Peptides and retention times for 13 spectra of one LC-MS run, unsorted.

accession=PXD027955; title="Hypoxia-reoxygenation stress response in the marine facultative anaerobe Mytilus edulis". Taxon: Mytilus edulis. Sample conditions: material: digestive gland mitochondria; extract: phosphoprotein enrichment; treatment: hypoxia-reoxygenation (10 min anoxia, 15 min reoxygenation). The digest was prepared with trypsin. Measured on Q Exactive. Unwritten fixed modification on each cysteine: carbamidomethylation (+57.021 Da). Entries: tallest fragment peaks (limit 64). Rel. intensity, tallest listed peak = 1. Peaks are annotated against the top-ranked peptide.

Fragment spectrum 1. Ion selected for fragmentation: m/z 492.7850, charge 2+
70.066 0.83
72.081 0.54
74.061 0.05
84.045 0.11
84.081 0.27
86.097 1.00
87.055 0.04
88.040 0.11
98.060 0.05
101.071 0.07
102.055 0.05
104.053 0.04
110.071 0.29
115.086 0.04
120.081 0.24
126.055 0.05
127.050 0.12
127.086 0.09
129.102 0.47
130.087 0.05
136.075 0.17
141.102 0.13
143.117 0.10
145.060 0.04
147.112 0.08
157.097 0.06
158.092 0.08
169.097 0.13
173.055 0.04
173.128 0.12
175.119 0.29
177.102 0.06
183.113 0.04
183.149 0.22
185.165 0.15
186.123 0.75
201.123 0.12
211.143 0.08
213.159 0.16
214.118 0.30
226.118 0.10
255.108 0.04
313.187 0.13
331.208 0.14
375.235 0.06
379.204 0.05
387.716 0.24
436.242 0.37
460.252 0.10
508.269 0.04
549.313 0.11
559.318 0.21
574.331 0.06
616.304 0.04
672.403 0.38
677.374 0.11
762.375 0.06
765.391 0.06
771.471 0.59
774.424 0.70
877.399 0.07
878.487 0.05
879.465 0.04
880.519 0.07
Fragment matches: 175.119: y1, 549.313: y4, 677.374: y5, 774.424: y6, 387.716: y6++, 436.242: y7++, 211.143: b2, 158.092: y1-NH3, 379.204: y6-NH3++, 183.149: a2, 226.118: int. PQ, 70.066: immonium P, 72.081: immonium V, 84.045: immonium Q-NH3, 86.097: immonium L/I, 101.071: immonium Q, 120.081: immonium F
Peptide: LPPQVQFR
Probability: 99%
Retention time: 59.5 min

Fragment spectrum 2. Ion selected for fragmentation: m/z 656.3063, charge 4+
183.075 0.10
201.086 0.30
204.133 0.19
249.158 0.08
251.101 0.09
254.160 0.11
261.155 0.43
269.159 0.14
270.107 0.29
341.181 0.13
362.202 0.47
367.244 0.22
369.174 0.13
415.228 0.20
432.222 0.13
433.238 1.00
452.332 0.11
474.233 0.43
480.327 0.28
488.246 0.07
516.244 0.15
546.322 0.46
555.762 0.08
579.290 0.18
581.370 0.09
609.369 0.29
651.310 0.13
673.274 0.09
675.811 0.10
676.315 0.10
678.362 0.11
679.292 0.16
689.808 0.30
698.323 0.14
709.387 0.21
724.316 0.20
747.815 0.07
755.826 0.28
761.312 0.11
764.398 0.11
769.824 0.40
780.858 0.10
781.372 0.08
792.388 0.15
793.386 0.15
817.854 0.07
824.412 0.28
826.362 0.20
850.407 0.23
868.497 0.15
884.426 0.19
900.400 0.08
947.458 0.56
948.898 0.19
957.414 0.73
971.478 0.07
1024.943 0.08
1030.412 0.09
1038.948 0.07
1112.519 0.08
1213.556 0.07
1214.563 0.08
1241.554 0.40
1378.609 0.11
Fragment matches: 204.133: y2, 261.155: y3, 362.202: y4, 433.238: y5, 546.322: y6, 709.387: y7, 824.412: y8, 971.478: y9, 254.160: b2, 367.244: b3, 480.327: b4, 609.369: b5, 884.426: b7, 1112.519: b9, 1241.554: b10, 1378.609: b11, 689.808: b11++, 769.824: b12++, 826.362: b13++, 957.414: b15++, 1038.948: b16++, 415.228: y5-H2O, 761.312: b12-NH3++, 817.854: b13-NH3++, 948.898: b15-NH3++, 452.332: a4, 581.370: a5, 1213.556: a10, 516.244: int. LLEC, 1214.563: a10 13C
Peptide: RPLLECDNNEHCLFDYIATGGK
Probability: 99%
Retention time: 105.6 min

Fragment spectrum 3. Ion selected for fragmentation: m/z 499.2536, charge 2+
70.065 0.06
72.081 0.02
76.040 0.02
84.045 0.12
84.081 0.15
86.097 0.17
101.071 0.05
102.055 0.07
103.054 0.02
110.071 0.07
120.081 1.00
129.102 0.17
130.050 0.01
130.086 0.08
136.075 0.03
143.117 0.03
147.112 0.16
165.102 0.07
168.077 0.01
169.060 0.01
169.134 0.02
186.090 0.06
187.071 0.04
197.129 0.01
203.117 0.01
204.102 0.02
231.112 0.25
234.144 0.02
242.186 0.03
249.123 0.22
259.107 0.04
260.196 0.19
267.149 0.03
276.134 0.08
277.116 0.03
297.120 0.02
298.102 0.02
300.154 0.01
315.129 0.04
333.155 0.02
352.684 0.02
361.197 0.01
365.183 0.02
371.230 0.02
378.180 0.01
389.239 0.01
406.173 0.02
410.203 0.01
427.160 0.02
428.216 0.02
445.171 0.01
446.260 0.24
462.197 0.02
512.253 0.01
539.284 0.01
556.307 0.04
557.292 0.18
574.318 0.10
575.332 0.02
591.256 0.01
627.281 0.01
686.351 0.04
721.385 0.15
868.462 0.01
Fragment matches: 147.112: y1, 260.196: y2, 389.239: y3, 446.260: y4, 574.318: y5, 721.385: y6, 361.197: y6++, 868.462: y7, 277.116: b2, 129.102: y1-H2O, 130.086: y1-NH3, 242.186: y2-H2O, 371.230: y3-H2O, 556.307: y5-H2O, 557.292: y5-NH3, 352.684: y6-NH3++, 259.107: b2-H2O, 406.173: b3-H2O, 591.256: b5-H2O, 102.055: a1, 249.123: a2, 169.060: int. GE-H2O, 187.071: int. GE, 276.134: int. FQ, 297.120: int. QGE-H2O, 300.154: int. GEL, 315.129: int. QGE, 333.155: int. FQG, 428.216: int. QGEL, 462.197: int. FQGE, 84.045: immonium E-H2O, 84.081: immonium K-NH3, 86.097: immonium L/I, 101.071: immonium Q, 120.081: immonium F
Peptide: EFFQGELK
Probability: 99%
Retention time: 74.1 min

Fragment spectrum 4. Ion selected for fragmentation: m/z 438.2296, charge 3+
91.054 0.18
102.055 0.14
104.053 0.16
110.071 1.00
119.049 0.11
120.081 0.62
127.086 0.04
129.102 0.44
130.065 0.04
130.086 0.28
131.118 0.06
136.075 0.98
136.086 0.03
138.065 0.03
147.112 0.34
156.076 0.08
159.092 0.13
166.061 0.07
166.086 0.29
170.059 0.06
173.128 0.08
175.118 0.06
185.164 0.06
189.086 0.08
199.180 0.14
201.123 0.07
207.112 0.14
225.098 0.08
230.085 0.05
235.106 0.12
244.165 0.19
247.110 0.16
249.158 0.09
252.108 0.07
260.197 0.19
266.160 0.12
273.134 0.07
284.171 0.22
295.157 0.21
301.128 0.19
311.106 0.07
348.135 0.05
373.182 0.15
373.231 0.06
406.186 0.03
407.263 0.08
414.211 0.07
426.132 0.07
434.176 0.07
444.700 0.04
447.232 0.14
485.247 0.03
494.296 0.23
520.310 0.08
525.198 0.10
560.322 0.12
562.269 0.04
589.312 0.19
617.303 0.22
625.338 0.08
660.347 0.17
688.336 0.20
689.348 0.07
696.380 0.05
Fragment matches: 147.112: y1, 260.197: y2, 407.263: y3, 494.296: y4, 625.338: y5, 696.380: y6, 373.182: b3, 617.303: b5, 688.336: b6, 129.102: y1-H2O, 130.086: y1-NH3, 444.700: b8-H2O++, 189.086: a2, 589.312: a5, 660.347: a6, 102.055: immonium E, 104.053: immonium M, 120.081: immonium F
Peptide: SERPFAMSFIK
Probability: 99%
Retention time: 80.9 min

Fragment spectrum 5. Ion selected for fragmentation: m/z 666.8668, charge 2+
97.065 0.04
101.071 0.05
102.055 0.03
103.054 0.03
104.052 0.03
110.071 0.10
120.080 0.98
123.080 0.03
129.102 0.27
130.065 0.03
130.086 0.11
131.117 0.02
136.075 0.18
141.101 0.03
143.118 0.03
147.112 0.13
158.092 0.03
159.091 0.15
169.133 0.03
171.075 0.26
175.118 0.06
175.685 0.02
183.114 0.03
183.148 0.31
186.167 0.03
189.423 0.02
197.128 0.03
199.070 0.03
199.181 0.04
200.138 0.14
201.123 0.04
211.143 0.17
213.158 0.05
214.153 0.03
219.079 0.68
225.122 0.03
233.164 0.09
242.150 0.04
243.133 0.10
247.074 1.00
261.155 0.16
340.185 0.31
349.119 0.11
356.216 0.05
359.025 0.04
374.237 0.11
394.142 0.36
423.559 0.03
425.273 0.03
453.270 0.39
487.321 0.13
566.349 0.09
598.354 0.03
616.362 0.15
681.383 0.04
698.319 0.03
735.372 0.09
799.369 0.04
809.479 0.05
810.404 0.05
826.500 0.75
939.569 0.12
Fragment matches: 147.112: y1, 261.155: y2, 374.237: y3, 487.321: y4, 616.362: y5, 826.500: y7, 939.569: y8, 247.074: b2, 394.142: b3, 129.102: y1-H2O, 130.086: y1-NH3, 598.354: y5-H2O, 809.479: y7-NH3, 219.079: a2, 183.148: int. IP-CO, 211.143: int. IP, 225.122: int. IE-H2O, 243.133: int. IE, 340.185: int. PIE, 356.216: int. IEL, 453.270: int. IPIE, 566.349: int. PIELL, 102.055: immonium E, 104.052: immonium M, 120.080: immonium F
Peptide: DMFIPIELLNK
Probability: 99%
Retention time: 146.2 min

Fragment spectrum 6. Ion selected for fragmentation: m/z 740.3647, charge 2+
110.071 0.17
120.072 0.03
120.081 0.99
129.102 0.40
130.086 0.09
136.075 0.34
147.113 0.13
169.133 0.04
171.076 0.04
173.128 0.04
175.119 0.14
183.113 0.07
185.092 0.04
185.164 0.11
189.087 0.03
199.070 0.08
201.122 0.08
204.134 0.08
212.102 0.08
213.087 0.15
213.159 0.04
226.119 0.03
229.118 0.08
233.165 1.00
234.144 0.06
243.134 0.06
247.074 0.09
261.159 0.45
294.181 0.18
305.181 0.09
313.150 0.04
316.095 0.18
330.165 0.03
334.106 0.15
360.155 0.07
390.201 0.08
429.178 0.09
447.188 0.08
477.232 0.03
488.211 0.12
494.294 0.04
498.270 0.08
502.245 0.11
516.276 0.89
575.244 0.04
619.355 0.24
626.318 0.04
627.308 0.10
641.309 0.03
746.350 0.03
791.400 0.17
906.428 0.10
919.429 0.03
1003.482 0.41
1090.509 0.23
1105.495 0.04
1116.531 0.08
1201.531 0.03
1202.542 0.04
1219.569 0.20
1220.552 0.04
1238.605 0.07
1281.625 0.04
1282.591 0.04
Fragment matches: 147.113: y1, 204.134: y2, 305.181: y3, 516.276: y5, 791.400: y7, 906.428: y8, 1003.482: y9, 502.245: y9++, 1090.509: y10, 261.159: b2, 390.201: b3, 477.232: b4, 129.102: y1-H2O, 130.086: y1-NH3, 498.270: y5-H2O, 626.318: y6-H2O, 627.308: y6-NH3, 233.165: a2, 185.092: int. SP, 212.102: int. PN, 213.087: int. PD, 226.119: int. QP, 243.134: int. LE, 313.150: int. PNT, 330.165: int. LES, 360.155: int. PDF, 447.188: int. SPDF, 488.211: int. PDFQ, 120.081: immonium F
Peptide: FLESPDFQPNTGK
Probability: 90%
Retention time: 79.9 min

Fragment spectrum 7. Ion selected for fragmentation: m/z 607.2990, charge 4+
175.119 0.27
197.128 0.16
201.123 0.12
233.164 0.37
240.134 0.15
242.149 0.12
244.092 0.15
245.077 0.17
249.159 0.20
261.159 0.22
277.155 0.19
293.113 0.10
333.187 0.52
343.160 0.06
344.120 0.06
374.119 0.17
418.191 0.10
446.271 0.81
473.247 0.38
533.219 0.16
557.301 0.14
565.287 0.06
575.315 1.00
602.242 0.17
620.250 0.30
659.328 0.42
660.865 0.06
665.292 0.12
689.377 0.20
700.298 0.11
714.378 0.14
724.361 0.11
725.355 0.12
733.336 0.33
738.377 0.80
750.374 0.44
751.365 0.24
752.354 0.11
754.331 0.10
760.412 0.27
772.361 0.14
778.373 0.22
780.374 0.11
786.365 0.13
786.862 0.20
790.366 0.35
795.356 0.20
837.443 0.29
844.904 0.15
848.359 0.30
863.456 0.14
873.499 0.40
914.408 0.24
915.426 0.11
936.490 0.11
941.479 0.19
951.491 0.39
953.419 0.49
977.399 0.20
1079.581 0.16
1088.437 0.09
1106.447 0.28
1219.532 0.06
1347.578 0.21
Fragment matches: 175.119: y1, 333.187: y3, 446.271: y4, 575.315: y5, 738.377: y6, 837.443: y7, 951.491: y8, 1079.581: y9, 660.865: y11++, 565.287: y14+++, 418.191: b4, 533.219: b5, 620.250: b6, 733.336: b7, 848.359: b8, 977.399: b9, 1106.447: b10, 1219.532: b11, 1347.578: b12, 844.904: b15++, 751.365: b20+++, 557.301: y5-H2O, 602.242: b6-H2O, 1088.437: b10-H2O, 665.292: b12-H2O++, 786.365: b14-H2O++, 786.862: b14-NH3++, 201.123: int. SL, 242.149: int. LQ, 245.077: int. DE, 293.113: int. YE, 374.119: int. DEE
Peptide: KSSDDSLDEELQKNVYELSAR
Probability: 99%
Retention time: 100.5 min

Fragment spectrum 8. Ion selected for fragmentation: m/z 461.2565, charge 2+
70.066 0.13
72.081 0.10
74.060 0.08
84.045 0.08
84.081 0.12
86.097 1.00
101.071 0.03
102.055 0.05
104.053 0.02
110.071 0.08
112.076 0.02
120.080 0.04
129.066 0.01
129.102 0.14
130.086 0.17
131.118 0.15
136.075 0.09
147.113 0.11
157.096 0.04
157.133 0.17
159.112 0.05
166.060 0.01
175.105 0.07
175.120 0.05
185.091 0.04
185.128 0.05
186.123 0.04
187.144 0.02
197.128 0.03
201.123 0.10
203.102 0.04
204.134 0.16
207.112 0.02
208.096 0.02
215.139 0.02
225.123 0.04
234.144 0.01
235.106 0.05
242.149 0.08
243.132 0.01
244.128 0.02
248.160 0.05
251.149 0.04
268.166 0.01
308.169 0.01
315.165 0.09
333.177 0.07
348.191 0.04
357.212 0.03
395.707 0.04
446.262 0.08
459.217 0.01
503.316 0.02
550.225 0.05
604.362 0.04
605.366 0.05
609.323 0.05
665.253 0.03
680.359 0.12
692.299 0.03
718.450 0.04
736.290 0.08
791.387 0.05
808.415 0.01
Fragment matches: 147.113: y1, 204.134: y2, 333.177: y3, 446.262: y4, 609.323: y5, 680.359: y6, 808.415: y7, 242.149: b2, 129.102: y1-H2O, 130.086: y1-NH3, 186.123: y2-H2O, 315.165: y3-H2O, 791.387: y7-NH3, 395.707: y7-H2O++, 225.123: b2-NH3, 459.217: b4-NH3, 207.112: int. AY-CO, 215.139: int. LE-CO, 235.106: int. AY, 243.132: int. LE, 348.191: int. AYL, 84.045: immonium E-H2O, 84.081: immonium K-NH3, 86.097: immonium L/I, 101.071: immonium Q, 102.055: immonium E, 136.075: immonium Y
Peptide: LQAYLEGK
Probability: 99%
Retention time: 44.4 min

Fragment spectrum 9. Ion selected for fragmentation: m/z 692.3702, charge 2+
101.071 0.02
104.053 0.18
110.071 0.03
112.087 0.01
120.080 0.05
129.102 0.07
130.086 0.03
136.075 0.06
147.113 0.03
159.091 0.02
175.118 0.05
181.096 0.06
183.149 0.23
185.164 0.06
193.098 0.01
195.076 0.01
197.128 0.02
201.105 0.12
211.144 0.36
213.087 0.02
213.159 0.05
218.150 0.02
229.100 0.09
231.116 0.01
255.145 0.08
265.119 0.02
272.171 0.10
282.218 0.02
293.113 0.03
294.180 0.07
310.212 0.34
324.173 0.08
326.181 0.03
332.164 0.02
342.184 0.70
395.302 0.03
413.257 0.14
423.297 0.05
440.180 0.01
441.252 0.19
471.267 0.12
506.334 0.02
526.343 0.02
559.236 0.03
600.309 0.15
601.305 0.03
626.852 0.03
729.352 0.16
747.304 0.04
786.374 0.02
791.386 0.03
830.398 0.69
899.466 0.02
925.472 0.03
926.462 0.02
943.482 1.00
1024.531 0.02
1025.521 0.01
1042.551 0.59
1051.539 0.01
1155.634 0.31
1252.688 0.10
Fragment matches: 175.118: y1, 272.171: y2, 471.267: y4, 600.309: y5, 729.352: y6, 830.398: y7, 943.482: y8, 1042.551: y9, 1155.634: y10, 1252.688: y11, 626.852: y11++, 229.100: b2, 342.184: b3, 441.252: b4, 255.145: y2-NH3, 326.181: y3-NH3, 925.472: y8-H2O, 926.462: y8-NH3, 1024.531: y9-H2O, 1025.521: y9-NH3, 324.173: b3-H2O, 201.105: a2, 413.257: a4, 183.149: int. PL-CO, 185.164: int. LV-CO, 211.144: int. PL, 213.159: int. LV, 310.212: int. PLV, 423.297: int. PLVI, 101.071: immonium Q, 104.053: immonium M, 112.087: immonium R-NH3
Peptide: MPLVITEEQAPR
Probability: 99%
Retention time: 75.6 min

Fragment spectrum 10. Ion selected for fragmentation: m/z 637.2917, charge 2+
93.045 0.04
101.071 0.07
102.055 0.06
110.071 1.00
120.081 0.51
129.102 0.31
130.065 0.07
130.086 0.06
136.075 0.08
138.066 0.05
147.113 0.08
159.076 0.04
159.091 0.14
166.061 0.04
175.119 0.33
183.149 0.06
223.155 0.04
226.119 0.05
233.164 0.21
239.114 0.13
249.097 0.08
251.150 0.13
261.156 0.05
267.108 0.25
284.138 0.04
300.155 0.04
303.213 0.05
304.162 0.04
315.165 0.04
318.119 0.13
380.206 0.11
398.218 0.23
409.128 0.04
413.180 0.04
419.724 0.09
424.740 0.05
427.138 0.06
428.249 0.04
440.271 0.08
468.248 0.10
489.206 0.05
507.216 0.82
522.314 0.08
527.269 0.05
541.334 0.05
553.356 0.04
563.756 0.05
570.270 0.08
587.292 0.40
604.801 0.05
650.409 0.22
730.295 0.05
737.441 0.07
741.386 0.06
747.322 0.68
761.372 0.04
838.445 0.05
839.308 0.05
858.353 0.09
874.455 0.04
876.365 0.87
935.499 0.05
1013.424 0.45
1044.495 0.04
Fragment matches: 175.119: y1, 304.162: y2, 587.292: y4, 747.322: y5, 876.365: y6, 1013.424: y7, 507.216: y7++, 563.756: y8++, 261.156: b2, 398.218: b3, 570.270: y4-NH3, 730.295: y5-NH3, 858.353: y6-H2O, 380.206: b3-H2O, 233.164: a2, 223.155: int. LH-CO, 239.114: int. HE-CO, 249.097: int. HE-H2O, 251.150: int. LH, 267.108: int. HE, 284.138: int. PW, 409.128: int. HEC-H2O, 413.180: int. PWE, 427.138: int. HEC, 102.055: immonium E, 110.071: immonium H, 120.081: immonium F, 159.091: immonium W
Peptide: FLHECPWER
Probability: 99%
Retention time: 62.0 min

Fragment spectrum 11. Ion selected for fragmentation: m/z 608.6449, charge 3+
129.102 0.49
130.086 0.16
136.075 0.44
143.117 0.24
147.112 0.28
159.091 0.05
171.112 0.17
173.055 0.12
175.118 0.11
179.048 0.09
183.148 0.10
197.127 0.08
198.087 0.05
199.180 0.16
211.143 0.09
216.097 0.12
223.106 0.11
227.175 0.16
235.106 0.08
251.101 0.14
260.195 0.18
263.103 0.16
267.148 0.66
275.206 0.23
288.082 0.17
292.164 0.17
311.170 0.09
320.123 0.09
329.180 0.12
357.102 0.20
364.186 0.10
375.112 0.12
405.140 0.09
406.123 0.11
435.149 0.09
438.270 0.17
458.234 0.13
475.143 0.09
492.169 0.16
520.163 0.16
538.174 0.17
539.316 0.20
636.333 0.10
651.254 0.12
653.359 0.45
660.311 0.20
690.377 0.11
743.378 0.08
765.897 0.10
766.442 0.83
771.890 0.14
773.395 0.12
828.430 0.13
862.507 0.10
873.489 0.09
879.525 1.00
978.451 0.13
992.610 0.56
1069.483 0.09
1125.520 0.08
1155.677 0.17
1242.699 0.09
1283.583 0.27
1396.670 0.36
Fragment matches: 147.112: y1, 275.206: y2, 438.270: y3, 539.316: y4, 653.359: y5, 766.442: y6, 879.525: y7, 992.610: y8, 1155.677: y9, 1242.699: y10, 129.102: y1-H2O, 130.086: y1-NH3, 636.333: y5-NH3, 862.507: y7-NH3, 267.148: a2, 173.055: int. DG, 198.087: int. NT-H2O, 199.180: int. II-CO, 216.097: int. NT, 223.106: int. SY-CO, 227.175: int. II, 235.106: int. FD-CO, 251.101: int. SY, 263.103: int. FD, 288.082: int. DGD, 292.164: int. YK, 311.170: int. LNT-H2O, 320.123: int. FDG, 329.180: int. LNT, 364.186: int. SYI, 375.112: int. DGDS, 435.149: int. FDGD, 136.075: immonium Y
Peptide: FFDGDSYIILNTYKK
Probability: 98%
Retention time: 104.7 min

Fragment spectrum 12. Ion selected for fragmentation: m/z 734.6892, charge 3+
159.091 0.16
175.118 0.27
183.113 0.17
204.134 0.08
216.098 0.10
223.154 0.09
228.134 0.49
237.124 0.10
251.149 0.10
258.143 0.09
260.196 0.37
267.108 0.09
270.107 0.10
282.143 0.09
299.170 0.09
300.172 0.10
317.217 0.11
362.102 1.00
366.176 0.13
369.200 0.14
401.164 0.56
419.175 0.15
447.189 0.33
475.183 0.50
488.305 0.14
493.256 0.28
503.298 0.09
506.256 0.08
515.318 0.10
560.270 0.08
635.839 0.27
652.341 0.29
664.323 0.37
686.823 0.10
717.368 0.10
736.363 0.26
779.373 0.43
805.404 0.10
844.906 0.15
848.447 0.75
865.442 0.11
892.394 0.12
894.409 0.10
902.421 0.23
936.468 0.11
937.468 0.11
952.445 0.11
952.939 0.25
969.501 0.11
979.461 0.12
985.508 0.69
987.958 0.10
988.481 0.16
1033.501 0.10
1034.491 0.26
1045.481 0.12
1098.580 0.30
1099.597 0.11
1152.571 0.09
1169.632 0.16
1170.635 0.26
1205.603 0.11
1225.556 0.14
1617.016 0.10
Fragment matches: 175.118: y1, 369.200: y3, 506.256: y4, 664.323: y6, 848.447: y8, 985.508: y9, 493.256: y9++, 1098.580: y10, 1169.632: y11, 635.839: y12++, 779.373: y15++, 844.906: y16++, 952.445: y18++, 987.958: y19++, 228.134: b2, 299.170: b3, 979.461: y19-NH3++, 282.143: b3-NH3, 419.175: int. SHGH
Peptide: INATNMGDDTALHLAASHGHR
Probability: 99%
Retention time: 55.3 min

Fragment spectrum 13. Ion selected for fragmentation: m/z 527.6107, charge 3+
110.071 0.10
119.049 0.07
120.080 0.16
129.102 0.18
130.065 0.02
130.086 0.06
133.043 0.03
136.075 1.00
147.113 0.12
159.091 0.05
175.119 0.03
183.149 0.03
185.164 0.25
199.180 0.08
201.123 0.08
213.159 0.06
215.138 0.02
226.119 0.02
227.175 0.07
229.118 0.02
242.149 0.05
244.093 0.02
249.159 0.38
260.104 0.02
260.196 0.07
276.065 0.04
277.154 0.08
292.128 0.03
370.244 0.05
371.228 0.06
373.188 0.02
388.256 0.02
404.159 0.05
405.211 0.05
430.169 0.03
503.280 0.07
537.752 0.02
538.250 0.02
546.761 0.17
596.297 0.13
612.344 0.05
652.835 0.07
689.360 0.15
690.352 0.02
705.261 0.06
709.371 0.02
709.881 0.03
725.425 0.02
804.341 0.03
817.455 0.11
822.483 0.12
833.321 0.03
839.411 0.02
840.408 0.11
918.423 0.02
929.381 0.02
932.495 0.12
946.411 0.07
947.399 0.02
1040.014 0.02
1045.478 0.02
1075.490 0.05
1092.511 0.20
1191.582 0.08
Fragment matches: 147.113: y1, 260.196: y2, 388.256: y3, 503.280: y4, 689.360: y5, 817.455: y6, 1092.511: y8, 546.761: y8++, 1191.582: y9, 596.297: y9++, 652.835: y10++, 709.371: y11++, 277.154: b2, 129.102: y1-H2O, 130.086: y1-NH3, 370.244: y3-H2O, 371.228: y3-NH3, 1075.490: y8-NH3, 537.752: y8-H2O++, 538.250: y8-NH3++, 249.159: a2, 185.164: int. LV-CO, 199.180: int. LL-CO, 213.159: int. LV, 227.175: int. LL, 242.149: int. QL, 244.093: int. DQ, 260.104: int. VC, 276.065: int. CD, 373.188: int. LVC, 404.159: int. CDK, 430.169: int. WDQ, 133.043: immonium C(cam), 136.075: immonium Y, 159.091: immonium W
Peptide: YLLVCDKWDQLK
Probability: 99%
Retention time: 93.0 min